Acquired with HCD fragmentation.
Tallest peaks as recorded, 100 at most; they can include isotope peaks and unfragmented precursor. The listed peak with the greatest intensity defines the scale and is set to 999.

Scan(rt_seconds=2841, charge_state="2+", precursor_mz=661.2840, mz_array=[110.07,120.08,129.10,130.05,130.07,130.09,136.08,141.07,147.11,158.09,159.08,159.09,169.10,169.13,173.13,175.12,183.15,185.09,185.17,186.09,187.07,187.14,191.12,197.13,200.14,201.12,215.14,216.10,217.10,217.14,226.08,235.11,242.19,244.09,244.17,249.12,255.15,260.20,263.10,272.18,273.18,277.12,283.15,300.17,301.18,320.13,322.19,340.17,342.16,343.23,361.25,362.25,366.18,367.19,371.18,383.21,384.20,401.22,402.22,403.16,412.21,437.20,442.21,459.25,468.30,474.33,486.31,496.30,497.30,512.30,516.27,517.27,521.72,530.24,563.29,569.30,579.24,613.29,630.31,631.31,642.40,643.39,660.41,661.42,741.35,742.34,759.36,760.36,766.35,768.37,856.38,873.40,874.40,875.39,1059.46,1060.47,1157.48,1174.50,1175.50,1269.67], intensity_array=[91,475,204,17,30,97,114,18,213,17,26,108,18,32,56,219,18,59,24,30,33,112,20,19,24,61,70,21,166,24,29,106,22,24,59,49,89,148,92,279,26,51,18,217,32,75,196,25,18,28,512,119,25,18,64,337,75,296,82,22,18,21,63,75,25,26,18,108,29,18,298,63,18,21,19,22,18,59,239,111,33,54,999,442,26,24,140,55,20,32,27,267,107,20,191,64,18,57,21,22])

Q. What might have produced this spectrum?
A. FDGENENGHFR
Certainty: near certain, 99%
Close rivals: none found

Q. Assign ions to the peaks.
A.
ion	m/z
y1	175.12
y2	322.19
y3	459.25
y4	516.27
y5	630.31
y6	759.36
y7	873.40
y7²⁺	437.20
y9	1059.46
y9²⁺	530.24
y10	1174.50
b2	263.10
b3	320.13
y1-NH3	158.09
y5-NH3	613.29
y6-H2O	741.35
y6-H2O²⁺	371.18
y10-NH3	1157.48
y10-NH3²⁺	579.24
a2	235.11
imm(H)	110.07
imm(F)	120.08
y4+i	517.27
y6+i	760.36
y7+i	874.40
y9+i	1060.47
y10+i	1175.50

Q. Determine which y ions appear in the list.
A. y1, y2, y3, y4, y5, y6, y7, y9 and y10.

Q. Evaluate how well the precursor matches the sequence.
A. Calculated m/z 661.2814 implies an error of +3.9 ppm.

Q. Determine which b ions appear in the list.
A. b2 and b3.